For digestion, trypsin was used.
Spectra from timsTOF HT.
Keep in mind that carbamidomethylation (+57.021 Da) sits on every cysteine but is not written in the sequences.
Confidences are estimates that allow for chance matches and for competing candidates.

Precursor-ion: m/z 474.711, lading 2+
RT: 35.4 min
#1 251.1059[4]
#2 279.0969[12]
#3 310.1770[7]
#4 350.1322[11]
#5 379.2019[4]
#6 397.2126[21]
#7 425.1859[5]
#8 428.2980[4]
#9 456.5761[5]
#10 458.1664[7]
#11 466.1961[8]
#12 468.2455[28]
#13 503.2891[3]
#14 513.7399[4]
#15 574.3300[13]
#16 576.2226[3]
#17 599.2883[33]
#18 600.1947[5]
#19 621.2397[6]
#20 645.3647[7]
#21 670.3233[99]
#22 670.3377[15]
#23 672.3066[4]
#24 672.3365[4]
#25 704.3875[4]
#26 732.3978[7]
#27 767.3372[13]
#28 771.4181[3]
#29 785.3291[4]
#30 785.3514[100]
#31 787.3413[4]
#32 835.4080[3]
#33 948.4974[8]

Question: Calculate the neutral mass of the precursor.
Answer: 947.407 Da, obtained as 2 × (m/z − 1.00728).

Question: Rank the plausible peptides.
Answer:
- YDAMASYK (confident, 99%)

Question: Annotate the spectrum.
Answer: a2 251.1059, b2 279.0969, y2 310.1770, b3 350.1322, y3-H2O 379.2019, y3 397.2126, precursor-NH3^2 466.1961, y4 468.2455, y5 599.2883, b6-H2O 621.2397, y6 670.3233, y7-H2O 767.3372, y7 785.3514

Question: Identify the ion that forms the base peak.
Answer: m/z 785.3514 = y7; the last 7 residues (DAMASYK), charge 1+.

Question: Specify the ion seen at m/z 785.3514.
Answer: mz=785.3514; ion=y7; description=the last 7 residues (DAMASYK), charge 1+

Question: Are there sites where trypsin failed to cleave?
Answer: It has none.